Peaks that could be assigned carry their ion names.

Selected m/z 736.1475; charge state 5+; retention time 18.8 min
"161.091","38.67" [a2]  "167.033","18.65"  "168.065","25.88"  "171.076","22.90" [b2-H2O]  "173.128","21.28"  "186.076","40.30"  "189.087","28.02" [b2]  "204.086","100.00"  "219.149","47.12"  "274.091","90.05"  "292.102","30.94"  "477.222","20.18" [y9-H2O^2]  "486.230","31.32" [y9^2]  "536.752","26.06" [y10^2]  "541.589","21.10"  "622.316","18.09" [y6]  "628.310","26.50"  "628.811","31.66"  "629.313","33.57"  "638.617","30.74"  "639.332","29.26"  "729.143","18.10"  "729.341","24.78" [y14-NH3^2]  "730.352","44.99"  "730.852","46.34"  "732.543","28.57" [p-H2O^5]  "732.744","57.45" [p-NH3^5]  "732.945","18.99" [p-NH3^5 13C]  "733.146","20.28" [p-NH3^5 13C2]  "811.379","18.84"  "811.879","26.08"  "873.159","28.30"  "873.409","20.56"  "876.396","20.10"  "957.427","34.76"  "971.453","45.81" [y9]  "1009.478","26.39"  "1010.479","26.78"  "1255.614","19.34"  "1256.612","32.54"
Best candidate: TSTSLHSHTSSTHHPEVTSTSTTSITPN(deam)HTSTGTR
Confidence: about even
Measured neutral mass: 3675.701 Da

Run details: The protein sample was treated with trypsin for digestion. Fragmentation method: HCD.